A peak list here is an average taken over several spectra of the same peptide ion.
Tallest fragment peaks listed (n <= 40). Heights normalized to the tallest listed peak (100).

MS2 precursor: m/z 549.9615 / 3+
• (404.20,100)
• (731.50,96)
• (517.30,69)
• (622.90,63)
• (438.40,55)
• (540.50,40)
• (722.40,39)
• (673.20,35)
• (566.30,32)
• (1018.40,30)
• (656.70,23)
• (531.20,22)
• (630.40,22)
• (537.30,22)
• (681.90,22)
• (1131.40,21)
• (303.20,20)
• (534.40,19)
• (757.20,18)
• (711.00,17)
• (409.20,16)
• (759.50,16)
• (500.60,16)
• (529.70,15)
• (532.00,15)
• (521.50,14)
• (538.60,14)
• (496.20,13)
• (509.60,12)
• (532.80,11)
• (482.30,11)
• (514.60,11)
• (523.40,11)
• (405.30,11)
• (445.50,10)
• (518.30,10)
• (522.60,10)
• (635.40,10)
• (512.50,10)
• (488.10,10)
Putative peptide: SVVAQFDAAELITQR
Confidence: 0.99
Alternative assignments: -
Monoisotopic mass: 1646.8628 Da
Explained intensity: 58%
Bonds covered: 7 of 14
Source protein: Prohibitin-1 (phb1, Q9P7H3)
Fragment ions:
303.20,y2
404.20,y3
405.30,y3 13C
445.50,b9++
509.60,b10++
517.30,y4
518.30,y4 13C
566.30,b11++
622.90,b12++
630.40,y5
673.20,b13++
681.90,y12++
722.40,y13-H2O++
731.50,y13++
759.50,y6
1018.40,b10

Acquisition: The sample material stems from Schizosaccharomyces pombe. Fragmented using CID. Fragment masses are of low resolution, good to about 0.5 m/z.